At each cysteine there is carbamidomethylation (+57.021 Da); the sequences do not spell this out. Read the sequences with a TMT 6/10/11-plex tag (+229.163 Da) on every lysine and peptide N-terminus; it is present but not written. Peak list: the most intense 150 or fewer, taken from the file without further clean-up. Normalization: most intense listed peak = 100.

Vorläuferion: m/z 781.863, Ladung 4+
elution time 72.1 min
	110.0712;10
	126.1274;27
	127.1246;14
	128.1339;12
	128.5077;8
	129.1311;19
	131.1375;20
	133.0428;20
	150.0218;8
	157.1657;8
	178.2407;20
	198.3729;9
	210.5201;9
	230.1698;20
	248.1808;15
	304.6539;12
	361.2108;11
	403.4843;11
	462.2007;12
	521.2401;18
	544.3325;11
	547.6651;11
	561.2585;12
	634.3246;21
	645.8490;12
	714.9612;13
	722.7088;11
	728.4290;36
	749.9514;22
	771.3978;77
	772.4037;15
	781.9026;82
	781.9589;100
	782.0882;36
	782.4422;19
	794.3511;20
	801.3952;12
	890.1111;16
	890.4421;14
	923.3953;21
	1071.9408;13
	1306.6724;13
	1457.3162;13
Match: MCLCEACAAQEHQGHELVPLEQER
Certainty: highly likely
Molecular formula: C125[13C]4H207N38[15N]O43S4; Share of listed intensity explained: 40%; Bonds covered: 8 of 23; Species: Felis catus; Precursor neutral mass: 3123.423 Da; Stretches of unproven order: A6-Q13, G14-V18, P19-L20, E21-R24
Identified fragments: 110.0712 -> immonium H; 126.1274 -> reporter ion; 127.1246 -> reporter ion; 128.1339 -> reporter ion; 129.1311 -> reporter ion; 131.1375 -> reporter ion; 133.0428 -> immonium C(cam); 230.1698 -> tag ion; 361.2108 -> b1; 521.2401 -> b2; 561.2585 -> y4; 634.3246 -> b3; 771.3978 -> y6; 772.4037 -> y6 13C; 794.3511 -> b4; 923.3953 -> b5; 1306.6724 -> y11

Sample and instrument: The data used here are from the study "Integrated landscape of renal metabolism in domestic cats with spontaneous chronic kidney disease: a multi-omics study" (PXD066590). Species of origin: Felis catus. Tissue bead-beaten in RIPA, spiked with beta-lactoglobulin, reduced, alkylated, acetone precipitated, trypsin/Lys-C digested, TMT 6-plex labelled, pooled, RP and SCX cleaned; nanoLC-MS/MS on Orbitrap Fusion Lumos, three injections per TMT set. Sample conditions: material: kidney medulla. The peptides result from digestion with trypsin. The experiment used Orbitrap Fusion Lumos as its mass spectrometer.